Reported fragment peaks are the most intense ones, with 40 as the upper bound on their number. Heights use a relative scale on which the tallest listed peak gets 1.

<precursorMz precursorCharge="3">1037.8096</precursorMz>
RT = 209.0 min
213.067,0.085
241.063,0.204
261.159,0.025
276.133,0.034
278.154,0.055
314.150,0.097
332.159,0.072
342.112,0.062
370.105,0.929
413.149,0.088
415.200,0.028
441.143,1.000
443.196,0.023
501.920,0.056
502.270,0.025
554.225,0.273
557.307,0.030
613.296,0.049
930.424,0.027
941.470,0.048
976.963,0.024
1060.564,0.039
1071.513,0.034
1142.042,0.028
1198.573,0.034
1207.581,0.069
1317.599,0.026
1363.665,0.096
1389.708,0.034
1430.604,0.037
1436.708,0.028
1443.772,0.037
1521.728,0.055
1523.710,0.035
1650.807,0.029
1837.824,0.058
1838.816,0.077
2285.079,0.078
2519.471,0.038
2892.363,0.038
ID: C[Pyro-carbamidomethyl]PEALFQPSFLGMESAGVHETTFNSIMK
Conf.: 40%
Identified fragments: b4 441.143, b3 370.105, b5 554.225, b2 241.063, int(PSF-H2O) 314.150, y12 1363.665, a4 413.149, a2 213.067, y17 1838.816, int(PSF) 332.159, y10 1207.581, a3 342.112, y14 1521.728, y2 278.154, y8 941.470, int(FQ) 276.133, y15 1650.807, y21^2 1142.042, b24^2 1317.599, int(LF) 261.159

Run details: This sample is of Schistosoma mansoni origin. Conditions of this sample: material: male posterior third (back end); time: adult, 45 days after mouse infection; sex: male. The digest was prepared with trypsin.